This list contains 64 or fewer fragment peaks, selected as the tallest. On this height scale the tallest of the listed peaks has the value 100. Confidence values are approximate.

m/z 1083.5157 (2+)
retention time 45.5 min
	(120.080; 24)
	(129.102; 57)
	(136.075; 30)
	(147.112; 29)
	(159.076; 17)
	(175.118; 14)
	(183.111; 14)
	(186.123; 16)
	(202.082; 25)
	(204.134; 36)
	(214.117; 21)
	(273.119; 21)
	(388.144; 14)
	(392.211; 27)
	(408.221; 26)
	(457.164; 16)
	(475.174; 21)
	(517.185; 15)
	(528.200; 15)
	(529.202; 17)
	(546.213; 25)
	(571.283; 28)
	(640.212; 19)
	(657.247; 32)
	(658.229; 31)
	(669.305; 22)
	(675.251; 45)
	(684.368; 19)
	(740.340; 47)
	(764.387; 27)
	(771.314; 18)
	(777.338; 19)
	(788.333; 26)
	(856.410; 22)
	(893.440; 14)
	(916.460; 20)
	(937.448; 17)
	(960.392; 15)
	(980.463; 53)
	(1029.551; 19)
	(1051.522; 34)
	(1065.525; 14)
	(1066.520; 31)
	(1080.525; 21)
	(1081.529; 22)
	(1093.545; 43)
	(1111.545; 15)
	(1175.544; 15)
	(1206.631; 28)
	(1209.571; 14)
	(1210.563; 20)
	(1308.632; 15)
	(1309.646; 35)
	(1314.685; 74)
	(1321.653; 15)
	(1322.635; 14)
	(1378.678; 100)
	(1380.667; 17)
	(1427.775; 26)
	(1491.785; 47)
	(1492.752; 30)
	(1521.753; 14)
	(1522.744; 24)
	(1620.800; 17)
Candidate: SANSDAEIGDIISEAM[Oxidation]DKVGK
P(correct): 99%
Competing matches: n/a
Mods: oxidation on M16 | Molecular formula: C88H148N24O37S | Mass error: +0.5 ppm | Matched intensity: 54% | Termini: one end was not made by the enzyme | Order not fixed by the main ion series: S1-A2, S4-D5, A15-V19
Fragment annotation:
ion	m/z
y1	147.112
y2	204.134
y7	764.387
y8	893.440
y9	980.463
y10	1093.545
y11	1206.631
y12	1321.653
y13	1378.678
y14	1491.785
y15	1620.800
b2	159.076
b3	273.119
b5	475.174
b6	546.213
b7	675.251
b8	788.333
b10	960.392
y1-H2O	129.102
y2-H2O	186.123
y10-CH4SO	1029.551
y13-CH4SO	1314.685
b5-H2O	457.164
b6-H2O	528.200
b7-H2O	657.247
b7-NH3	658.229
b8-NH3	771.314
internal NS	202.082
internal ANSD	388.144

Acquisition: Proteolytic enzyme: trypsin. MS instrument: Orbitrap Exploris 480 | fragmentation: HCD.